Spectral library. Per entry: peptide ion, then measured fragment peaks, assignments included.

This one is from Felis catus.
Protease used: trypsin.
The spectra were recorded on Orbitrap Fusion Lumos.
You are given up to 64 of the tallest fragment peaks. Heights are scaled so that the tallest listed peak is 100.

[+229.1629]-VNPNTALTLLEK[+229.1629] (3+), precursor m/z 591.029
101.071 6
110.071 14
120.080 25
136.075 31
155.081 6
175.118 11
187.143 7 int(LT-CO)
197.127 7 int(LT-H2O)
212.103 7 int(NP)
215.138 16 int(LT)
230.170 52 intact tag
268.165 8
301.244 6 a1
305.180 9
329.237 7 b1
343.254 9
355.215 6
359.212 6
360.698 11
369.210 58
376.275 100 y1
377.237 10
378.215 49
378.242 14
390.731 8
391.224 7
395.724 8
404.729 39
433.297 9
443.281 36 b2
489.361 7
490.322 9
491.325 14
502.789 8
503.283 8
505.317 100 y2
508.351 18
511.794 11
513.334 11
520.800 10
554.341 6
579.318 6
584.371 12
604.331 10
618.401 85 y3
626.568 6
633.324 7
654.375 25 b4
698.457 7
723.448 6
727.429 7 a5
731.486 25 y4
737.413 12 b5-H2O
747.410 7
755.422 23 b5
807.426 6
826.460 55 b6
832.533 23 y5
905.436 14
939.542 11 b7
1022.581 33 b8-H2O
1040.594 8 b8
1332.841 6
1666.383 6
Assignment confidence: 0.99

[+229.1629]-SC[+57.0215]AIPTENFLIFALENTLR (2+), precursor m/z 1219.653
100.332 2
102.278 2
103.233 2
103.737 2
109.595 2
109.959 3
115.537 2
116.070 2
116.207 2
120.736 2
122.308 2
138.054 5
162.022 2
169.646 3
173.522 3
175.118 10 y1
178.239 7
199.868 3
208.843 3
218.906 3
228.075 3
230.169 19 intact tag
232.074 4 int(C[+57.0215]A)
289.205 5 a1
315.747 4
317.201 12 b1
442.191 8 int(PTEN)
447.359 4
449.236 9 a2
457.258 8
477.230 39 b2
503.292 12 y4
520.273 37 a3
548.231 4
548.268 100 b3
589.261 4 int(PTENF)
595.742 4
625.306 10
633.356 45 a4
661.351 83 b4
684.324 4
702.341 6 int(PTENFL)
816.455 6 y7
859.448 5 b6
963.522 17 y8
988.494 4 b7
1054.097 5
1076.603 10 y9
1102.532 8 b8
1189.686 6 y10
1211.131 4 precursor-NH3^2
1249.608 6 b9
1362.677 5 b10
1364.786 4
1450.806 7 y12
1475.761 6 b11
1777.936 45 y15
1864.434 5
1966.650 5
Assignment confidence: 0.99

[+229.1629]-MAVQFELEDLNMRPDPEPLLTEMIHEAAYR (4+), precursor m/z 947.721
102.055 7 imm(E)
110.071 28 imm(H)
120.080 29 imm(F)
136.075 9 imm(Y)
175.118 18 y1
183.149 11 int(PL-CO)
211.144 18 int(PL)
213.087 9 int(PD)
230.170 23 intact tag
231.097 10 int(TE)
267.109 9 int(HE)
277.118 10 int(FE)
324.155 7 int(PEP)
361.210 17 b1
373.682 35 y6^2
376.275 19
407.265 10
409.220 7 y3
432.247 27 b2
468.246 10
480.255 30 y4
486.216 8
495.743 8 y8^2
525.290 10
531.316 42 b3
609.299 42 y5
610.789 11 y10^2
659.373 56 b4
667.333 8 y11^2
683.428 7
727.356 10
746.357 68 y6
758.423 14
806.442 24 b5
842.384 8
855.547 7
856.550 18
859.442 33 y7
868.416 8
903.957 12 b13^2
904.461 18 b13^2 M+1
935.484 37 b6
990.479 34 y8
1001.491 10 b15-NH3^2
1009.996 99 b15^2
1048.564 12 b7
1084.507 8
1095.142 15
1098.471 9
1109.046 20
1114.536 9 b17-NH3^2
1119.524 26 y9
1123.042 100 b17^2
1197.530 7
1214.114 15
1220.569 42 y10
1228.111 24 b19^2
1228.613 42 b19^2 M+1
1249.117 7
1285.152 16
1292.636 14 b9
1333.652 14 y11
1400.199 19
1465.714 10
Assignment confidence: 0.99

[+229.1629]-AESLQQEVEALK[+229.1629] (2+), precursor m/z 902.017
110.071 11
120.080 7
136.075 6
153.019 4
156.327 4
173.149 4
175.118 10
175.156 7
183.780 4
188.159 8
189.281 5
201.123 6 int(SL)
230.170 100 intact tag
248.180 18
273.212 10 a1
288.938 5
301.207 23 b1
319.172 6
326.703 5
376.275 73 y1
402.256 10 a2
430.249 44 b2
467.626 5
489.290 7 a3
489.359 29 y2
508.266 6
517.281 40 b3
560.396 35 y3
574.304 6
602.371 18 a4
630.365 43 b4
647.390 6
689.439 35 y4
730.427 11 a5
736.913 6
758.424 46 b5
788.506 30 y5
817.387 6
858.493 10 a6
869.979 25
879.938 9
886.483 34 b6
892.460 8
893.010 31 precursor-H2O^2
893.500 32 precursor-NH3^2
917.549 22 y6
987.532 9 a7
1015.524 46 b7
1028.591 7
1045.605 14 y7
1114.592 20 b8
1141.541 6
1155.648 6 y8-H2O
1173.663 17 y8
1209.964 6
1243.636 46 b9
1286.752 9 y9
1314.669 33 b10
1373.778 22 y10
1427.755 19 b11
1502.825 12 y11
1628.883 7
1645.896 32
1647.903 24
Assignment confidence: 0.99

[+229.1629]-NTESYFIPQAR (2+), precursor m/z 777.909
112.086 4 imm(R-NH3)
115.086 6
120.080 20 imm(F)
136.075 14 imm(Y)
158.092 8 y1-NH3
175.118 41 y1
188.159 5
226.118 38 int(PQ)
230.169 68 intact tag
243.109 4
246.155 8 y2
297.155 16 int(PQA)
316.217 11 a1
344.212 39 b1
358.672 5
360.808 4
376.274 9
377.722 6
411.234 8
412.706 5
417.266 9 a2
437.215 6
445.260 20 b2
451.393 4
454.240 51 y4-NH3
471.266 56 y4
546.307 12 a3
567.327 5 y5-NH3
574.301 30 b3
584.349 10 y5
627.910 4
643.323 11 b4-H2O
661.332 25 b4
672.325 5
699.380 5
699.885 6
716.339 13
731.416 15 y6
755.890 12
756.406 7
768.898 17 precursor-H2O^2
769.395 36 precursor-NH3^2
794.474 6
796.402 15 a5
806.381 10 b5-H2O
824.395 60 b5
886.417 11
894.480 13 y7
943.469 24 a6
971.463 100 b6
981.512 35 y8
1040.512 8
1056.554 9 a7
1084.545 56 b7
1093.512 6
1104.509 5
1110.553 17 y9
1111.541 6
1211.598 29 y10
1325.639 24
1379.658 13
1396.677 42
1397.677 78
1400.686 44
Assignment confidence: 0.99

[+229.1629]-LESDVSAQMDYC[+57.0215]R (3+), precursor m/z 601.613
101.071 10 imm(Q)
110.071 22
136.075 13 imm(Y)
175.118 14 y1
230.169 49 intact tag
248.180 5
269.123 6
301.206 8
315.259 9 a1
318.123 6 y2-NH3
331.676 7
338.180 6
343.253 14 b1
345.196 7
359.211 7
363.673 5
376.275 40
415.250 19
427.666 7 y6-H2O^2
446.740 8
459.239 11
472.295 29 b2
473.255 6
488.270 11
498.212 19 y3
502.289 25
515.301 7
530.320 9
530.802 6
537.267 6
559.325 5 b3
569.301 38
573.358 100
576.392 5
585.377 6
586.339 7
587.342 8
588.425 6
613.238 21 y4
614.369 8
635.334 14
674.354 85 b4
687.495 6
744.279 31 y5
755.413 11 b5-H2O
766.426 6
773.423 21 b5
798.435 7
803.406 11
804.412 17
842.442 25 b6-H2O
854.327 5 y6-H2O
855.311 16 y6-NH3
860.455 18 b6
872.336 21 y6
903.467 8
943.374 7 y7
962.547 7
972.628 6
1030.405 7 y8
1043.668 6
1044.657 16
1046.678 13
1047.672 14
Assignment confidence: 0.99